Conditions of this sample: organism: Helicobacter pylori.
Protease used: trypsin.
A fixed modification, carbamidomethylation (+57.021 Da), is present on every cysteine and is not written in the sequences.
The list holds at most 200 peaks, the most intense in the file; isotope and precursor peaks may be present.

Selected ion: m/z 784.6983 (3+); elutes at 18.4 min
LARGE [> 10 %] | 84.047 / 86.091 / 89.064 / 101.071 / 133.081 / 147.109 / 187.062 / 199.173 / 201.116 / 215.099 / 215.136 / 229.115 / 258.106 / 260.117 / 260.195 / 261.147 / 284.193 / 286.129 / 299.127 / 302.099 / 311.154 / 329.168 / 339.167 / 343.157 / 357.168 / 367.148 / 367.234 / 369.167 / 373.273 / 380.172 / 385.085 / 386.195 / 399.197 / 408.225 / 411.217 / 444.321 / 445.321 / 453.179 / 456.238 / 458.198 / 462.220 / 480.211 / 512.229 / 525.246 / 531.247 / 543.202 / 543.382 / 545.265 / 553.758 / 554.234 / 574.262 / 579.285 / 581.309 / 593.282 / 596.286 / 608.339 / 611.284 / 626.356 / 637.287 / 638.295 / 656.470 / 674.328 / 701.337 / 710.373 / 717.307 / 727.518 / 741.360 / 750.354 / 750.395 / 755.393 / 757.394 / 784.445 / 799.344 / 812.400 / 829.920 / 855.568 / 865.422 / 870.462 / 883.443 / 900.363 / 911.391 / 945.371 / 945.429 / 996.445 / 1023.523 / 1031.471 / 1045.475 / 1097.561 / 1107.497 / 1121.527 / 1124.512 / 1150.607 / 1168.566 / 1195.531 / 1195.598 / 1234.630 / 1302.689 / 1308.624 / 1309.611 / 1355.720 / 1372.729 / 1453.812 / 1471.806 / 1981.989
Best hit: IEDQGLCEVLAQMDINDFNK
Confidence in the match: high
Other contenders: none in contention
PTMs: only the fixed ones
Formula: C99H158N26O36S2
Theoretical neutral mass: 2351.0773 Da
Intensity explained: 21%
Bond coverage: 7 of 19
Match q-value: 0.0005
Order not fixed by the main ion series: I1-V9, D14-I15, N16-D17, F18-K20
Assigned peaks: {"996.445": "y8", "865.422": "y7", "637.287": "y5", "1107.497": "y9-NH3", "1124.512": "y9", "1195.531": "y10", "101.071": "immonium Q", "408.225": "y3", "215.136": "a2", "554.234": "y9-NH3++", "553.758": "y9-H2O++", "799.344": "b7-NH3", "1308.624": "y11", "638.295": "y5 iso1"}
Likely co-fragmented peptide: GLGEIGVEQVDADDTQALVALIK/3 at m/z 785.42, with y2 260.195, y4 444.321, y5 543.382, y6 656.470, b8 755.393, y8 855.568, y13 1372.729, y14 1471.806